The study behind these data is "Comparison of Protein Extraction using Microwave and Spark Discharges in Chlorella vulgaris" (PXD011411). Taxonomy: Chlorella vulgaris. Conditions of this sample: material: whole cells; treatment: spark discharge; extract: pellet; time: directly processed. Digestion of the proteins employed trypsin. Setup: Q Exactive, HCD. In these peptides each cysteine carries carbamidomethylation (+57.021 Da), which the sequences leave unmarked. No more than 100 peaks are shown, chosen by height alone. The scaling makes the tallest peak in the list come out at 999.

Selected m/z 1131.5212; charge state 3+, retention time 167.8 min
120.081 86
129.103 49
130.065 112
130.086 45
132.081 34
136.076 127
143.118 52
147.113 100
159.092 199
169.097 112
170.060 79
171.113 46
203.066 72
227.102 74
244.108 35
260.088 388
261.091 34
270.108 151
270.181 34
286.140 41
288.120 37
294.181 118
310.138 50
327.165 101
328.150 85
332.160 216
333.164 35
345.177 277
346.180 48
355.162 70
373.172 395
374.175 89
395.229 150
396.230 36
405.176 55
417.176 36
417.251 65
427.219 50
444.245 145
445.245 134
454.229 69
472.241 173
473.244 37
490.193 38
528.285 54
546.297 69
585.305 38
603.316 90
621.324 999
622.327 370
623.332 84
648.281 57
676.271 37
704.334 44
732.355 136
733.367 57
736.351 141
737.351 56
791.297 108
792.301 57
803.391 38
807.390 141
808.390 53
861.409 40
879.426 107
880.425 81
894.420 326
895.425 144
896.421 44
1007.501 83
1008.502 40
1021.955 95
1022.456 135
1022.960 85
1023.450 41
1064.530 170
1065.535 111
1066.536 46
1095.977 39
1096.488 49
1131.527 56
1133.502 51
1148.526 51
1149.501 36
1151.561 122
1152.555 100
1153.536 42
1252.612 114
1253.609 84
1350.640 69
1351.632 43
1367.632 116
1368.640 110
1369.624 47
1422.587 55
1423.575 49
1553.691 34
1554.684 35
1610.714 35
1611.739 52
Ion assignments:
147.113  y(1)
294.181  y(2)
395.229  y(3)
621.324  y(5)
736.351  y(6)
807.390  y(7)
894.420  y(8)
1007.501  y(9)
1064.530  y(10)
1151.561  y(11)
1252.612  y(12)
1367.632  y(13)
1553.691  y(14)
1610.714  y(15)
1021.955  y(19)^2+
203.066  b(2)
260.088  b(3)
373.172  b(4)
472.241  b(5)
803.391  b(8)
1350.640  b(13)
129.103  y(1)-H2O
130.086  y(1)-NH3
603.316  y(5)-H2O
355.162  b(4)-H2O
454.229  b(5)-H2O
345.177  a(4)
444.245  a(5)
1131.527  precursor^3+
143.118  int GL-CO
169.097  int PA
171.113  int GL
227.102  int PE
244.108  int GW
270.108  int PGD
270.181  int GLV
286.140  int DGL
288.120  int TGE
310.138  int PET-H2O
328.150  int PET
332.160  int PAY
417.176  int FPGD
445.245  int PAYL
490.193  int WDTS
676.271  int PGDYGW
120.081  imm(F)
136.076  imm(Y)
159.092  imm(W)
261.091  b(3) iso1
333.164  int PAY iso1
346.180  a(4) iso1
374.175  b(4) iso1
396.230  y(3) iso1
473.244  b(5) iso1
622.327  y(5) iso1
623.332  y(5) iso2
737.351  y(6) iso1
808.390  y(7) iso1
895.425  y(8) iso1
896.421  y(8) iso2
1008.502  y(9) iso1
1022.456  y(19)^2+ iso1
1022.960  y(19)^2+ iso2
1065.535  y(10) iso1
1066.536  y(10) iso2
1152.555  y(11) iso1
1253.609  y(12) iso1
1351.632  b(13) iso1
1368.640  y(13) iso1
1554.684  y(14) iso1
Top hit: SDGLVPAYLTGEFPGDYGWDTSGLSADPETFK 99%
Error: +0.3 ppm
Share of listed intensity explained: 81%
Cleavages seen: 20 of 31
Taxon: Chlorella vulgaris
Neutral mass: 3391.542 Da
Termini: one end was not made by the enzyme
Residues the ladder does not order: S1-D2, P6-Y8, L9-F13, P14-Y17, P28-E29